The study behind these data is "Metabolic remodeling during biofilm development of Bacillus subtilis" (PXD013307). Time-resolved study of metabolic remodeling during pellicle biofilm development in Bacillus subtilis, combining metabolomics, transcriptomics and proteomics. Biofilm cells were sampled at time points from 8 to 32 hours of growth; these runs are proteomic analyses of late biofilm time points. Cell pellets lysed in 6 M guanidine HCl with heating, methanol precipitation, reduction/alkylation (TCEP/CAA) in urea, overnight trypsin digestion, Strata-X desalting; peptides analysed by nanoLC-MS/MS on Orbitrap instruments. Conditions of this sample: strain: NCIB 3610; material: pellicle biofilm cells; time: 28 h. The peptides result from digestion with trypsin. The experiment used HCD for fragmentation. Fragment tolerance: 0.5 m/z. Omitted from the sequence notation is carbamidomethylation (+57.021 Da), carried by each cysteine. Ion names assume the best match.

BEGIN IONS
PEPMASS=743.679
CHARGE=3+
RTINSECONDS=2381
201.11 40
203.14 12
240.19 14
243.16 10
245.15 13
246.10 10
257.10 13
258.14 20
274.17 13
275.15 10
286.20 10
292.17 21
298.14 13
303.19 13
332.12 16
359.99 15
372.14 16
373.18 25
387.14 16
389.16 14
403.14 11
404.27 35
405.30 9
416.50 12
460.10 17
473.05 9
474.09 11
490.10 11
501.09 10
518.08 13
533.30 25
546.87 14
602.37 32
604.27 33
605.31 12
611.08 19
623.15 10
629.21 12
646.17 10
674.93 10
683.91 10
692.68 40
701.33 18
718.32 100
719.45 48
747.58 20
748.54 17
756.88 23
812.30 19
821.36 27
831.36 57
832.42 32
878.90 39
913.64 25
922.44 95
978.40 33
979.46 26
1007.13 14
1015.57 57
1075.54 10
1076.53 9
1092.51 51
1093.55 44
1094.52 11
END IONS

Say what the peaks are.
[(718.32, "y6"), (831.36, "y7"), (1092.51, "y9"), (719.45, "y6 M+1"), (1093.55, "y9 M+1"), (201.11, "b2"), (692.68, "y11(2+)"), (878.90, "y14(2+)"), (404.27, "y3"), (978.40, "y8"), (604.27, "y5"), (832.42, "y7 M+1"), (821.36, "y13(2+)"), (979.46, "y8 M+1"), (533.30, "y4"), (913.64, "b15(2+) or y15-17(2+)"), (611.08, "y10(2+)"), (701.33, "y6-17"), (387.14, "b3"), (546.87, "y9(2+)"), (303.19, "y2"), (605.31, "y5 M+1"), (474.09, "b4"), (405.30, "y3 M+1")]

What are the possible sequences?
AEWSDEQYQNFINAETKR (firm, 99%)

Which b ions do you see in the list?
b2, b3 and b4.

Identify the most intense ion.
That peak, m/z 718.32, is y6: the last 6 residues (NAETKR), charge 1+.